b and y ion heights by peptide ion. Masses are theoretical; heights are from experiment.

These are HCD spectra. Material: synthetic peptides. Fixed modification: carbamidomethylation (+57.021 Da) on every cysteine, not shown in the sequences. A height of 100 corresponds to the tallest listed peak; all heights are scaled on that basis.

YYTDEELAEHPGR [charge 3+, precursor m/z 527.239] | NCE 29
175.119 (4.0) "y1"
232.140 (3.0) "y2"
233.630 (5.0) "y4^2"
298.151 (2.0) "y5^2"
327.134 (29.0) "b2"
329.193 (65.0) "y3"
333.670 (6.0) "y6^2"
390.212 (10.0) "y7^2"
428.182 (3.0) "b3"
454.733 (8.0) "y8^2"
466.252 (29.0) "y4"
519.254 (18.0) "y9^2"
576.768 (23.0) "y10^2"
595.295 (17.0) "y5"
627.291 (100.0) "y11^2"
666.332 (28.0) "y6"
708.823 (20.0) "y12^2"
779.416 (12.0) "y7"
908.458 (6.0) "y8"
1037.501 (3.0) "y9"
1152.528 (2.0) "y10"

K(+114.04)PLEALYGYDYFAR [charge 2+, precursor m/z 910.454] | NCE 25
175.119 (13.0) "y1"
246.156 (7.0) "y2"
340.198 (56.0) "b2"
393.224 (7.0) "y3"
453.282 (59.0) "b3"
556.288 (46.0) "y4"
582.325 (73.0) "b4"
653.362 (49.0) "b5"
671.315 (13.0) "y5"
766.446 (62.0) "b6"
789.385 (30.0) "y13^2"
834.378 (17.0) "y6"
891.400 (87.0) "y7"
929.509 (48.0) "b7"
986.531 (11.0) "b8"
1054.463 (100.0) "y8"
1149.594 (10.0) "b9"
1167.547 (63.0) "y9"
1238.584 (75.0) "y10"
1264.621 (21.0) "b10"
1367.627 (50.0) "y11"
1480.711 (48.0) "y12"
1574.753 (4.0) "b12"
1577.763 (35.0) "y13"

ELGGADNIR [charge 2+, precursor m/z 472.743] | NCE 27
175.119 (12.0) "y1"
243.134 (13.0) "b2"
288.203 (8.0) "y2"
294.659 (12.0) "y5^2"
323.169 (8.0) "y6^2"
351.680 (19.0) "y7^2"
402.246 (20.0) "y3"
408.222 (5.0) "y8^2"
517.273 (53.0) "y4"
588.310 (24.0) "y5"
645.331 (19.0) "y6"
702.353 (100.0) "y7"
815.437 (1.0) "y8"

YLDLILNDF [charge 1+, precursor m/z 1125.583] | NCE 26
166.086 (3.0) "y1"
277.155 (13.0) "b2"
281.113 (4.0) "y2"
392.182 (68.0) "b3"
395.156 (7.0) "y3"
505.266 (100.0) "b4"
508.240 (10.0) "y4"
618.350 (69.0) "b5"
621.324 (7.0) "y5"
731.434 (18.0) "b6"
845.477 (4.0) "b7"
849.435 (1.0) "y7"
960.504 (13.0) "b8"

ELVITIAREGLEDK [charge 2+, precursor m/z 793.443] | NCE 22
147.113 (60.0) "y1"
243.134 (50.0) "b2"
262.140 (100.0) "y2"
342.202 (90.0) "b3"
391.182 (30.0) "y3"
455.286 (25.0) "b4"
556.334 (15.0) "b5"
561.288 (45.0) "y5"
566.304 (10.0) "y10^2"
622.846 (75.0) "y11^2"
672.380 (65.0) "y12^2"
690.330 (10.0) "y6"
728.922 (35.0) "y13^2"
846.432 (35.0) "y7"
896.556 (10.0) "b8"
917.469 (60.0) "y8"
1025.599 (25.0) "b9"
1030.553 (45.0) "y9"
1131.600 (80.0) "y10"
1195.704 (30.0) "b11"
1324.747 (60.0) "b12"

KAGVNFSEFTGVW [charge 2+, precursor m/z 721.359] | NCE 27
200.139 (1.0) "b2"
205.097 (100.0) "y1"
304.166 (15.5) "y2"
356.229 (7.2) "b4"
361.187 (3.1) "y3"
462.235 (4.1) "y4"
470.272 (3.1) "b5"
490.745 (1.0) "b9^2"
541.269 (2.1) "b10^2"
569.780 (13.4) "b11^2"
609.303 (3.1) "y5"
617.341 (5.2) "b6"
619.314 (7.2) "b12^2"
704.373 (3.1) "b7"
833.415 (12.4) "b8"
980.484 (11.3) "b9"
1081.531 (12.4) "b10"
1138.553 (45.4) "b11"
1237.621 (52.6) "b12"

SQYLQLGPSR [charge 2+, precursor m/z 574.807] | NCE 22
175.119 (3.0) "y1"
216.098 (100.0) "b2"
262.151 (1.0) "y2"
329.188 (2.0) "y6^2"
359.204 (25.0) "y3"
379.161 (49.0) "b3"
416.225 (82.0) "y4"
467.261 (13.0) "y8^2"
492.245 (21.0) "b4"
529.309 (44.0) "y5"
531.291 (3.0) "y9^2"
620.304 (13.0) "b5"
657.368 (48.0) "y6"
733.388 (20.0) "b6"
770.452 (38.0) "y7"
790.409 (8.0) "b7"
933.515 (76.0) "y8"

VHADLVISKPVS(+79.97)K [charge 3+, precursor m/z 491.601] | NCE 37
147.113 (12.0) "y1"
212.103 (1.0) "b4^2"
237.135 (45.0) "b2"
308.172 (11.0) "b3"
423.199 (40.0) "b4"
536.283 (100.0) "b5"
635.351 (39.0) "b6"
748.435 (2.0) "b7"